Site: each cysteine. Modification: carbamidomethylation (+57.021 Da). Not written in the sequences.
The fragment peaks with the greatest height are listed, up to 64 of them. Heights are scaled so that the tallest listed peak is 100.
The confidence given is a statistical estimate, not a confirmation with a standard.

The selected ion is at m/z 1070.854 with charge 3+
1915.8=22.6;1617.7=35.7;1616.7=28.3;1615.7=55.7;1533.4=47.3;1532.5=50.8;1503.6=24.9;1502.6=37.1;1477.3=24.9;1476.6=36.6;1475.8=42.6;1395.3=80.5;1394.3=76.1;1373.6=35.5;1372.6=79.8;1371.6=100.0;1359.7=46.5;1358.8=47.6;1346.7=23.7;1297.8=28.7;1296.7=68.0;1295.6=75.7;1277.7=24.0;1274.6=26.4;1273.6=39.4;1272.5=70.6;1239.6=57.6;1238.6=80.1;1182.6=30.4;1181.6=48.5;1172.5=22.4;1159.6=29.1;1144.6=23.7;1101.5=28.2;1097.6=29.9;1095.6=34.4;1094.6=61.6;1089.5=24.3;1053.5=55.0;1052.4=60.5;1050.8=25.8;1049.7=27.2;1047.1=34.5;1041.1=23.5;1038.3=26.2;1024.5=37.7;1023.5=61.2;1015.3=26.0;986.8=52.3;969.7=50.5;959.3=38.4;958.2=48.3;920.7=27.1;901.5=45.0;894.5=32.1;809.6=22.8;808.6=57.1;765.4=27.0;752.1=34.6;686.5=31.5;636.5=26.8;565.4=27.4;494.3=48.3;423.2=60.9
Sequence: LFQEDPQTEAIVMIGEIGGSAEEEAAAYIK with an M+1 precursor - 0.75; alternatively LFEEDPQTEAIVMIGEIGGSAEEEAAAYIK - 0.15
Different peptides fit this precursor.
Precursor neutral mass: 3209.540 Da (M+1 peak)
Peak assignments for the first candidate:
ion	m/z
y3	423.2
y4	494.3
y5	565.4
y7	765.4
y8	894.5
b16++	901.5
b17++	958.2
y19++	969.7
b18++	986.8
b19++	1015.3
y9	1023.5
y9 isotope	1024.5
b20-H2O++	1049.7
b10	1159.6
y11	1181.6
y11 isotope	1182.6
y12	1238.6
y12 isotope	1239.6
b11	1272.5
b11 isotope	1273.6
y13	1295.6
y13 isotope	1296.7
y26++	1346.7
b26++	1358.8
b12	1371.6
b12 isotope	1372.6
b27++	1394.3
b28++	1475.8
b13	1502.6
b13 isotope	1503.6
b29++	1532.5
b14	1615.7
b14 isotope	1616.7

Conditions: The enzyme used for digestion was trypsin. The instrument was LTQ Orbitrap Velos. MS2 resolution: low (0.5 m/z tolerance).